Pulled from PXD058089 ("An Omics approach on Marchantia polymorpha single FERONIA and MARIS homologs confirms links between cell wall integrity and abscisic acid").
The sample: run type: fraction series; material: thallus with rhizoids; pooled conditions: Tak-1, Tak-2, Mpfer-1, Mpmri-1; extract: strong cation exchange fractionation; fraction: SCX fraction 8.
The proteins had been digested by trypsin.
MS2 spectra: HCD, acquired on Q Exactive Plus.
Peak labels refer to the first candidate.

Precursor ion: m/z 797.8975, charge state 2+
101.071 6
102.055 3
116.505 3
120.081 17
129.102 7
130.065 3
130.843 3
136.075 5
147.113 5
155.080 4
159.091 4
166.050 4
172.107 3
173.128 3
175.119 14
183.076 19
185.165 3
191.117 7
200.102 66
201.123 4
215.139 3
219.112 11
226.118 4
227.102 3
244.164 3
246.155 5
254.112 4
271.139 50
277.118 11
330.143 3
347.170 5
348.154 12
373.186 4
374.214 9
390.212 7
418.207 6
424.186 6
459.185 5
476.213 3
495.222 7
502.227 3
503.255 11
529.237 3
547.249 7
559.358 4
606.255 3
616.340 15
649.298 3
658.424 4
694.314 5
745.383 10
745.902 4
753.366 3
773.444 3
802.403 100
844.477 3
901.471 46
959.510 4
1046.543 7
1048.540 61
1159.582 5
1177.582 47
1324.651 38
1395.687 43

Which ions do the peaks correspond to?
175.12 y1 +R | 246.16 y2 +A | 374.21 y3 +Q | 503.26 y4 +E | 616.34 y5 +L | 745.38 y6 +E | 802.40 y7 +G | 901.47 y8 +V | 1048.54 y9 +F | 1177.58 y10 +E | 1324.65 y11 +F | 1395.69 y12 +A | 200.10 b2 +AQ | 271.14 b3 +A | 418.21 b4 +F | 547.25 b5 +E | 694.31 b6 +F | 1159.58 y10-H2O | 753.37 y13-H2O^2 | 183.08 b2-NH3 | 254.11 b3-NH3 | 529.24 b5-H2O | 172.11 a2 | 390.21 a4 | 191.12 internal AF-CO | 219.11 internal AF | 277.12 internal FE | 330.14 internal AFE-H2O | 347.17 internal QAF | 348.15 internal AFE | 424.19 internal FEF | 476.21 internal QAFE | 495.22 internal AFEF | 101.07 imm Q | 102.06 imm E | 120.08 imm F

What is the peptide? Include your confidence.
AQAFEFVGELEQAR
Certainty: firm, 99%
Likely co-fragmented peptide: QKLEQC(cam)LADGSLSDADVASLLR, 3+, precursor 797.07. Ions: 559.36 y5 | 658.42 y6 | 773.44 y7 | 959.51 y9 | 1046.54 y10